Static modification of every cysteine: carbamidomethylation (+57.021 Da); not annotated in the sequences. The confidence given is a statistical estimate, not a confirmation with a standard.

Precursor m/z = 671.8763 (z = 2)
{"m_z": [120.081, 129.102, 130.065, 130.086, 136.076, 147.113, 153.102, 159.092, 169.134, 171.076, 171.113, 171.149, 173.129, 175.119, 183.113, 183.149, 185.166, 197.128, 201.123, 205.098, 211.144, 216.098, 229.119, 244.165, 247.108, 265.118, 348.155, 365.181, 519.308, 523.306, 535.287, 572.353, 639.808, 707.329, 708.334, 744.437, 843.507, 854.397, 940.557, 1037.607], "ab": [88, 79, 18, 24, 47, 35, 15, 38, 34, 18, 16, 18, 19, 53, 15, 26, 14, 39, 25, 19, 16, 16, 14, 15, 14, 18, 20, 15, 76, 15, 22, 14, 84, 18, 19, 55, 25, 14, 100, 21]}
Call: FGTPPVATAVGGLR - 99%
Monoisotopic mass: 1341.7405 Da | Mass error: -1.8 ppm | Neutral mass: 1341.738 Da | Stretches of unproven order: F1-G2, A7-T8, A9-L13
Matched peaks:
940.557  y10
120.081  immonium F
519.308  y11++
744.437  y8
175.119  y1
843.507  y9
1037.607  y11
205.098  b2
572.353  y6

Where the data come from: Peptides were generated by digestion with trypsin. The spectra come from Q Exactive, and fragmentation was by HCD.